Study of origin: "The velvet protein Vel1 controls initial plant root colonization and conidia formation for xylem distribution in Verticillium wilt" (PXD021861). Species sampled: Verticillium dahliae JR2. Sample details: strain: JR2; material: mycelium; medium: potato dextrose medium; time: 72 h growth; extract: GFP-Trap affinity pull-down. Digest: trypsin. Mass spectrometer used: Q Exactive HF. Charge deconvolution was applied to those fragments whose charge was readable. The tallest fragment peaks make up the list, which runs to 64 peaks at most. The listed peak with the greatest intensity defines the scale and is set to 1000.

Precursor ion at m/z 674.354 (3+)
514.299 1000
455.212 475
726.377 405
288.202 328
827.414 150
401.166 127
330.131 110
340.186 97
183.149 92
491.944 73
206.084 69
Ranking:
* VDDALPLEDILTPDPELR [90%]
PTMs: none
Monoisotopic mass: 2020.0365 Da
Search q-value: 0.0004
Observed mass: 2020.040 Da
Residues whose order the peaks leave open: V1-D3, L5-T12, P13-D14, P15-E16, L17-R18
Ions assigned: {"288.202": "y2 +LR", "514.299": "y4 +PE", "726.377": "y6 +PD", "330.131": "b3 +VDD", "401.166": "b4 +A", "340.186": "internal PLE", "455.212": "internal PLED"}